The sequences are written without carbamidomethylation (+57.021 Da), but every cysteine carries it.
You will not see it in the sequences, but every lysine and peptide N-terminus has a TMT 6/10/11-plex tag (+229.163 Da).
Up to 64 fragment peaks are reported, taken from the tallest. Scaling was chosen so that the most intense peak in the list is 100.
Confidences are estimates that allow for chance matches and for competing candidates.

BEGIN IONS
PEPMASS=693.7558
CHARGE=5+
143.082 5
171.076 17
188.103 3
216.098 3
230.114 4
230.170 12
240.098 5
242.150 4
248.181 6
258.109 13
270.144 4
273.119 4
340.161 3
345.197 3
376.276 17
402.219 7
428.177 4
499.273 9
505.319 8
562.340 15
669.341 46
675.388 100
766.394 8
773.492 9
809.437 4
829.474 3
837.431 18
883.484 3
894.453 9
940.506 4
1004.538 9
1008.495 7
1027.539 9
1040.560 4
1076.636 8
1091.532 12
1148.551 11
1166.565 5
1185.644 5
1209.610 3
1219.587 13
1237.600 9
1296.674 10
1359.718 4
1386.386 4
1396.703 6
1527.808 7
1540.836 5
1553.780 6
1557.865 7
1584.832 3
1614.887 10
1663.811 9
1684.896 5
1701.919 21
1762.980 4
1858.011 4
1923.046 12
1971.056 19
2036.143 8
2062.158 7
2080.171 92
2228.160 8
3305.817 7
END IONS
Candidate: DGPP[Oxidation]GPAGNTGAP[Oxidation]GSP[Oxidation]GVSGPKGDAGQP[Oxidation]GEK
Estimated probability: 0.75
Other candidates: another sequence or form 0.25
Observed mass: 3463.743 Da
Peak labels: 675.388: y(4), 669.341: b(5), 1701.919: y(13), 1971.056: y(16), 837.431: b(7), 376.276: y(1), 171.076: int P[Oxidation]G, 562.340: y(3), 1219.587: b(12)-H2O, 258.109: int P[Oxidation]GS, 1091.532: b(10)-H2O, 230.170: intact tag, 1148.551: b(11)-H2O, 1614.887: y(12), 894.453: b(8), 1237.600: b(12), 499.273: b(3), 766.394: b(6), 505.319: y(2), 2228.160: y(19), 1008.495: b(9), 402.219: b(2), 1557.865: y(11), 1540.836: y(11)-NH3, 1684.896: y(13)-NH3, 143.082: int P[Oxidation]G-CO, 1166.565: b(11), 240.098: int P[Oxidation]GS-H2O, 230.114: int TGA, 809.437: a(7), 270.144: int P[Oxidation]GV, 273.119: int GNT, 1858.011: y(15), 428.177: int QP[Oxidation]GE, 188.103: int NT-CO, 216.098: int NT, 340.161: int PAGN, 345.197: b(1), 1209.610: a(12)

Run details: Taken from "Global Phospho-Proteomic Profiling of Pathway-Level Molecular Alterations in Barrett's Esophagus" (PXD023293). Sample: Homo sapiens. Sample details: material: esophageal biopsy; multiplexed: Barrett's esophagus, paired adjacent normal and non-Barrett's control biopsies. Protease: trypsin. Source instrument: Q Exactive HF-X. Fragment m/z values are singly charged equivalents where a charge could be assigned, and as recorded otherwise.